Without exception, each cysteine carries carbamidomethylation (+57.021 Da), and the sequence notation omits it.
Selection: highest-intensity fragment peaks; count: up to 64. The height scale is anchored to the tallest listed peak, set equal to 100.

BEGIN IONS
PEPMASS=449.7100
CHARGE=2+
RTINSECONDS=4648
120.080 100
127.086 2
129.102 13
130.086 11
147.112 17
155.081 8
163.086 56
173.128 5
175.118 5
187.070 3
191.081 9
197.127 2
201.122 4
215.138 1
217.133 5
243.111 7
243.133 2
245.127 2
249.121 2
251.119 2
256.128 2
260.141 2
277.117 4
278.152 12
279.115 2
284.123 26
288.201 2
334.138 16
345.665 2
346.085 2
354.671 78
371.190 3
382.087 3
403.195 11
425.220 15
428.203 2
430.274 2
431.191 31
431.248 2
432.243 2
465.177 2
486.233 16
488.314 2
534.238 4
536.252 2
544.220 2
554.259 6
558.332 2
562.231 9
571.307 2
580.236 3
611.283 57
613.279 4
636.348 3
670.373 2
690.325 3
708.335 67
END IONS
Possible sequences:
#1 (+43.01)-FPGEFMK: 99%
Mass error: -0.0 ppm
Bond coverage: 6 of 6
Protein match: FACT complex subunit SPT16 (SUPT16H, Q9Y5B9)
Protein positions: 142-148
What each peak is:
147.11,y1+
278.15,y2+
425.22,y3+
554.26,y4+
611.28,y5+
708.34,y6+
354.67,y6++
191.08,b1+
129.10,y1-H2O+
130.09,y1-NH3+
536.25,y4-H2O+
690.33,y6-H2O+
345.67,y6-H2O++
163.09,a1+
260.14,a2+
127.09,int PG-CO
155.08,int PG
187.07,int GE
249.12,int EF-CO
251.12,int FM-CO
277.12,int EF
279.12,int FM
284.12,int PGE
334.14,int GEF
431.19,int PGEF
465.18,int GEFM
562.23,int PGEFM
120.08,imm. F

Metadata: Source species: Homo sapiens. Experimental condition: run type: fraction series; strain: HEK293; material: cells; dose: 1 mg peptide; fraction: 01. Digestion protease: trypsin. The fragments were produced by HCD.